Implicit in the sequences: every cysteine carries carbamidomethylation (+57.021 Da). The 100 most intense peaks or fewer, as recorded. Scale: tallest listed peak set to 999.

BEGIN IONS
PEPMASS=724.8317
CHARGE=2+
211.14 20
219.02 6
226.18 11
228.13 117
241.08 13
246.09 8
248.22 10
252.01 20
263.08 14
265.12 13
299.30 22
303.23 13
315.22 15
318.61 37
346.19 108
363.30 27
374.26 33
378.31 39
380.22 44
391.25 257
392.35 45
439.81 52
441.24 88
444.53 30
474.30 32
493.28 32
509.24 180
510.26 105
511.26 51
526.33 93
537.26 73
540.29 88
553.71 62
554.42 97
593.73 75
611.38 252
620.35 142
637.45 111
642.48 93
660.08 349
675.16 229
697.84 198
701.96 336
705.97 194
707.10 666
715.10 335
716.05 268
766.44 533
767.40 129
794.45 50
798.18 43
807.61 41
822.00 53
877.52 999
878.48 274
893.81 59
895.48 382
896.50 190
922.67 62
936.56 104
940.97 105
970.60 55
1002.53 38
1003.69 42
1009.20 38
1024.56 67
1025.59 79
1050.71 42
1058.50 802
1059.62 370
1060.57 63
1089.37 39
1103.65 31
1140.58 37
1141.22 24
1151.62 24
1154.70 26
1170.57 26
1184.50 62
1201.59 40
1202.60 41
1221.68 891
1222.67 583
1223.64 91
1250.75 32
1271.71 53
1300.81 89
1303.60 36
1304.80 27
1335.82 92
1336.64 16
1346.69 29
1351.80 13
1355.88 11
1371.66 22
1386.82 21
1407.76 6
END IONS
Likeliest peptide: LNYYT[Formyl]PEYETK
How sure: high, 85%
Modifications: formylation on T5
Chemical formula: C67H93N13O23
Mass error: -1.3 ppm
Intensity explained: 43%
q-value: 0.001
Residues the ladder does not order: P6-E7, Y8-E9, T10-K11
Ions assigned:
y9: 1221.68
y8: 1058.50
y9 iso1: 1222.67
y6: 766.44
y7: 895.48
y8 iso1: 1059.62
b3: 391.25
y9++: 611.38
y7 iso1: 896.50
y6 iso1: 767.40
b2: 228.13
b4: 554.42
a4: 526.33
y10: 1335.82
y4: 540.29
b4-NH3: 537.26
b9-NH3: 1184.50
b3 iso1: 392.35
b9: 1201.59
b3-NH3: 374.26
a3: 363.30
b2-NH3: 211.14
y10 iso1: 1336.64
y2: 248.22

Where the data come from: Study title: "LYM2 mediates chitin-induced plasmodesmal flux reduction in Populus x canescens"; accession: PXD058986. The analysed material came from Populus tremula x Populus alba. Conditions of this sample: strain: INRA 717-1B4; material: leaf; extract: chitin bead affinity pull-down, SDS-PAGE gel slice in-gel tryptic digest. The protease here was trypsin. Spectra from LTQ Orbitrap Velos. Fragments were measured at unit resolution, so match them within 0.5 m/z.